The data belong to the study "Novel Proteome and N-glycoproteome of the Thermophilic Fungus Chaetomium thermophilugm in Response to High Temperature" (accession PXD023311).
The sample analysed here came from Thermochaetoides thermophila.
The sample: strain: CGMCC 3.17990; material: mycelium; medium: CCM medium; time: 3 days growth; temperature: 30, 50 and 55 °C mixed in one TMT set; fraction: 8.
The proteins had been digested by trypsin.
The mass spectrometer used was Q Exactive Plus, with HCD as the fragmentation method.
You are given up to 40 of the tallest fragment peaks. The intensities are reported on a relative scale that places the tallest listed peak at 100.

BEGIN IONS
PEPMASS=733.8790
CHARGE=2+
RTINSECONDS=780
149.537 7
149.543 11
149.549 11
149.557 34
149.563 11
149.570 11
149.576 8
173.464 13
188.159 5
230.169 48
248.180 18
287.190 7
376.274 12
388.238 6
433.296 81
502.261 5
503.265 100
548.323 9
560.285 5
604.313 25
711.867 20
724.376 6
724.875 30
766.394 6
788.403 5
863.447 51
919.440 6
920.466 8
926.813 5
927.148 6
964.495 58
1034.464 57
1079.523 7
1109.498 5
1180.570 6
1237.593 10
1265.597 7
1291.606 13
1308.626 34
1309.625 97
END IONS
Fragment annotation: 376.274 (y1+ +K[+229.1629]); 433.296 (y2+ +G); 548.323 (y3+ +D); 766.394 (y5+ +SM); 863.447 (y6+ +P); 964.495 (y7+ +T); 1079.523 (y8+ +D); 1180.570 (y9+ +T); 287.190 (b1+ +[+229.1629]-G); 388.238 (b2+ +T); 503.265 (b3+ +D); 604.313 (b4+ +T); 788.403 (b6+ +PS); 919.440 (b7+ +M); 1034.464 (b8+ +D); 724.875 (prec-H2O++); 230.169 (whole tag)
Ranked matches:
1) [+229.1629]-GTDTPSMDGK[+229.1629] - almost certain, 99%
Mods: a TMT 6/10/11-plex tag on the N-terminus and a TMT 6/10/11-plex tag on K10
Elemental formula: C55[13C]8H105N13[15N]2O22S
Backbone bonds with an ion: 9 of 9
From protein: Cellobiose dehydrogenase-like protein (CTHT_0022390, G0S434)
Position in protein: 382-391
Measured neutral mass: 1465.743 Da